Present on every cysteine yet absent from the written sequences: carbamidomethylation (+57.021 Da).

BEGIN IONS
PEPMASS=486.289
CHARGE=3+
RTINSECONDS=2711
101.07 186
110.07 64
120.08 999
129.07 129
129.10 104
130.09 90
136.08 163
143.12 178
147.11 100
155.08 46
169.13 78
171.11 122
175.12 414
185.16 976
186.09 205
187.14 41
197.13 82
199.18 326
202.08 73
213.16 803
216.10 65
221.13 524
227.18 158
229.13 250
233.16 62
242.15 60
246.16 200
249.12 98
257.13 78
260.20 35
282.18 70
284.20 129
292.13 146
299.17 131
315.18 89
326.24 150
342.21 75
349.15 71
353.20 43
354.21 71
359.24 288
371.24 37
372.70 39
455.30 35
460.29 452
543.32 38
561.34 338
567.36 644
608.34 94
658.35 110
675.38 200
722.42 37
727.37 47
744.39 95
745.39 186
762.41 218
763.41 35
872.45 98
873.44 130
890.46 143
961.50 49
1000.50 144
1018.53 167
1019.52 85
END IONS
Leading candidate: IVLLGAGASNTTIAR (confident)
Modifications: none
Formula: C63H113N19O20
Cleavages seen: 12 of 14
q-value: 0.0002
Measured neutral mass: 1455.845 Da
Order not fixed by the main ion series: I1-V2, G7-A8
Assignments:
m/z 175.12: y1
m/z 246.16: y2
m/z 359.24: y3
m/z 460.29: y4
m/z 561.34: y5
m/z 675.38: y6
m/z 762.41: y7
m/z 890.46: y9
m/z 961.50: y10
m/z 1018.53: y11
m/z 213.16: b2
m/z 326.24: b3
m/z 229.13: y2-NH3
m/z 342.21: y3-NH3
m/z 543.32: y5-H2O
m/z 658.35: y6-NH3
m/z 744.39: y7-H2O
m/z 745.39: y7-NH3
m/z 372.70: y7-H2O++
m/z 872.45: y9-H2O
m/z 873.44: y9-NH3
m/z 185.16: a2
m/z 101.07: int(GA-CO)
m/z 129.07: int(GA)
m/z 143.12: int(LG-CO)
m/z 171.11: int(LG)
m/z 186.09: int(GAG)
m/z 199.18: int(LL-CO)
m/z 202.08: int(SN)
m/z 216.10: int(NT)
m/z 227.18: int(LL)
m/z 242.15: int(LGA)
m/z 257.13: int(GAGA)
m/z 284.20: int(LLG)
m/z 299.17: int(LGAG)

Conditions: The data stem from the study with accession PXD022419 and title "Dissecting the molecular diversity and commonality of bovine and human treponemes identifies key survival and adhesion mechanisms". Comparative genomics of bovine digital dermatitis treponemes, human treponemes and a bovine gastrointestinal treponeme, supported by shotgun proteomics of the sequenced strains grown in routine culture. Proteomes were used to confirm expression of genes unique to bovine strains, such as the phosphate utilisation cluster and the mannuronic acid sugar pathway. Sample details: organism: Treponema pedis; material: cell pellet. Peptides were generated by digestion with trypsin. The instrument in this experiment was Q Exactive.